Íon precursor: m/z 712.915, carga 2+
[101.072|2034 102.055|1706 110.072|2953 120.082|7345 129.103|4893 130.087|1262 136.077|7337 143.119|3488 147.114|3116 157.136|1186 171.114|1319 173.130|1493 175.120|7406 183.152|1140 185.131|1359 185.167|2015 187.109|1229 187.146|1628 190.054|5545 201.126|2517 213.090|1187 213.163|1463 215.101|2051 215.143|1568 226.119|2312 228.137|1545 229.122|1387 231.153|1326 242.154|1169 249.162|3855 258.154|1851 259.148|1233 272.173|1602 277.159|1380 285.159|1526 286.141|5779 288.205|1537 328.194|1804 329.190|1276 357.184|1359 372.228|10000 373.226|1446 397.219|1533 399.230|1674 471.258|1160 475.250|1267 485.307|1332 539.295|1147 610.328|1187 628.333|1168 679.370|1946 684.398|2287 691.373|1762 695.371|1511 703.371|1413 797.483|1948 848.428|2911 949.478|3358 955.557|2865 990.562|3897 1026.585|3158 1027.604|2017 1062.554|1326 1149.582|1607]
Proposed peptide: AN(deam)VIASALAQIPQK (confidence 0.98)
Monoisotopic mass: 1423.8035 Da | Share of listed intensity explained: 28% | Bond coverage: 8 of 13
Matched peaks: 101.072 [imm. Q], 129.103 [y1-H2O], 130.087 [y1-NH3], 147.114 [y1], 286.141 [b3], 372.228 [y3], 399.230 [b4], 485.307 [y4], 610.328 [b7-H2O], 628.333 [b7], 684.398 [y6], 797.483 [y7], 955.557 [y9], 1026.585 [y10]

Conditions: The material is from Homo sapiens. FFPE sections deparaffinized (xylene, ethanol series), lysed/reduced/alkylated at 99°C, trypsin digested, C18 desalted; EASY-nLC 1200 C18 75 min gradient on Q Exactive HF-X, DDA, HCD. Experimental condition: material: kidney biopsy, formalin-fixed paraffin-embedded; clinical group: focal segmental glomerulosclerosis (children). Enzymatic digestion was performed using trypsin. Fragmentation was done with HCD.